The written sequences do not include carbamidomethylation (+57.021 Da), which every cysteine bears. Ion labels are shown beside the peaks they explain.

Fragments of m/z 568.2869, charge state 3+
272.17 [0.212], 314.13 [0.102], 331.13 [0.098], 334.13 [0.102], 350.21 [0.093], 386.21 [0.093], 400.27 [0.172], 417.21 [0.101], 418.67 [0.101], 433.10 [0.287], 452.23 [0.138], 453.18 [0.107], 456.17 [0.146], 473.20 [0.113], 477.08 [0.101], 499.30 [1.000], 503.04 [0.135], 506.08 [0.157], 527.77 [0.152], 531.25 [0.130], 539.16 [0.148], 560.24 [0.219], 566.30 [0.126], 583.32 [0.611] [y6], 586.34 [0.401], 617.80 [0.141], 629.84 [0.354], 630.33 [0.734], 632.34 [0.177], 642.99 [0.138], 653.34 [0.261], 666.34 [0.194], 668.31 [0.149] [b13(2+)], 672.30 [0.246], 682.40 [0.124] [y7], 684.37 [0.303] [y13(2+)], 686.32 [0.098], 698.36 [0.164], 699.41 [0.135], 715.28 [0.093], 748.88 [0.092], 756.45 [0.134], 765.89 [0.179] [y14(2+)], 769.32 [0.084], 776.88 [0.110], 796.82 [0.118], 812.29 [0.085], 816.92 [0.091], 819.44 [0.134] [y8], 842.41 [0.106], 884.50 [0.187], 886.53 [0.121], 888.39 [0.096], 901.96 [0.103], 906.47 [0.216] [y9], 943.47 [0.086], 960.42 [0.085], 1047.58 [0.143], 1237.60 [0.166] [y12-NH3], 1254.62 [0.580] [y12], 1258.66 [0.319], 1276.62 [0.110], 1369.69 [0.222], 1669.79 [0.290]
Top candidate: ATYLNSFSHVGTGIVH - 99%
Elemental formula: C77H115N21O23; Precursor error: -5.0 ppm; Explained intensity: 20%; Taxon: Mus musculus; Measured neutral mass: 1701.839 Da

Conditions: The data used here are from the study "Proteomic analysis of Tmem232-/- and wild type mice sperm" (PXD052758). The sample originates from Mus musculus. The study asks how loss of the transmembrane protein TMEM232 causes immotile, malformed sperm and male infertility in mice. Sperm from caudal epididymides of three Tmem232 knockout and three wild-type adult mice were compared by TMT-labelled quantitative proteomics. Sample conditions: material: sperm from caudal epididymis; time: 8 weeks old; multiplexed genotypes: Tmem232 knockout and wild type. The proteins were cleaved with trypsin. Instrument used: timsTOF Pro. Peaks come from MaxQuant's processed lists, in which most multiply charged fragments are given as 1+.